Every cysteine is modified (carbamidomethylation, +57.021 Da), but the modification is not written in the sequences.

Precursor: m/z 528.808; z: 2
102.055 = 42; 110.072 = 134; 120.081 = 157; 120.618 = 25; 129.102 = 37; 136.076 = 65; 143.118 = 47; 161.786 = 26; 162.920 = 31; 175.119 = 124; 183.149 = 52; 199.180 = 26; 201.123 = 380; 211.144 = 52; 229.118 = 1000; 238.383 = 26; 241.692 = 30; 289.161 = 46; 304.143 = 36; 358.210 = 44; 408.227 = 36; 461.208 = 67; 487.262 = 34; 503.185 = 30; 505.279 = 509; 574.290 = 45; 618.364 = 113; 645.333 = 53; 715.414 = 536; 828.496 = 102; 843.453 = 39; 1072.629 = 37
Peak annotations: 408.227 y4; 505.279 y5; 618.364 y6; 715.414 y7; 358.210 y7 2+; 828.496 y8; 229.118 b2; 129.102 y1-H2O; 201.123 a2; 183.149 int. IP-CO; 211.144 int. IP; 102.055 immonium E; 120.081 immonium F
What it could be:
- VEIPLPFGGK: 99%
Mods: none
Matched intensity: 77%
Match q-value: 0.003
Precursor neutral mass: 1055.601 Da

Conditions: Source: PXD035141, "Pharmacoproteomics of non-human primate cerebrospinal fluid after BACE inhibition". organism=Macaca mulatta. Pharmacoproteomics of rhesus macaque cerebrospinal fluid after a single oral dose of the BACE inhibitor MBI-4 or vehicle, to find in vivo BACE1 substrates. CSF was sampled before dosing and at 12 and 24 h after dosing, with three animals per dose level. The sample: material: cerebrospinal fluid. Proteins were subjected to digestion with trypsin. Acquired on Q Exactive with HCD.